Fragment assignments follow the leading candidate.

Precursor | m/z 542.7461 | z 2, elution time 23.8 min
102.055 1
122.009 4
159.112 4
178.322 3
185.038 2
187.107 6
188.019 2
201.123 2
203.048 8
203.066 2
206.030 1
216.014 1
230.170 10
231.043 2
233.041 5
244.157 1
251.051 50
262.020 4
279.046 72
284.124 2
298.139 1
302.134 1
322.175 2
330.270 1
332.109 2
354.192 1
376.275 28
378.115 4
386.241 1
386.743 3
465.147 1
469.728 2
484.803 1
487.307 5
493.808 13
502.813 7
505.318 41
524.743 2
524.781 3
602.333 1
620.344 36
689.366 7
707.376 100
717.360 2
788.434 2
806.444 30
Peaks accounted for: y1 +K[TMT6plex] = 376.275, y2 +E = 505.318, y3 +D = 620.344, y4 +S = 707.376, y4^2+ = 354.192, y5 +V = 806.444, b2 +C[Methylthio]E = 279.046, b3 +V = 378.115, b4 +S = 465.147, y2-H2O = 487.307, y3-H2O = 602.333, y4-H2O = 689.366, y5-H2O = 788.434, a1 = 122.009, a2 = 251.051, int VS-CO = 159.112, int VS = 187.107, int SD = 203.066, int VSD-H2O = 284.124, int VSD = 302.134, int SDE = 332.109, Imm-E = 102.055, intact tag = 230.170
Interpretation: C[Methylthio]EVSDEK[TMT6plex] [firm, 98%]
Elemental formula: C40[13C]4H74N9[15N]O17S2 | Theoretical neutral mass: 1083.4779 Da | Matched intensity: 86% | Bond coverage: 5 of 6 | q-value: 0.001 | Taxon: Mus musculus

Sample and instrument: Organism of origin: Mus musculus. Conditions of this sample: strain: C57BL/6J; material: quadriceps muscle; extract: TiO2 phosphopeptide enrichment (acetyl-lysine flow-through); sex: female; mixed groups: young, aged, aged + Corylin, pooled reference. Enzyme used for proteolysis: trypsin. Mass spectrometer used: Orbitrap Fusion Lumos.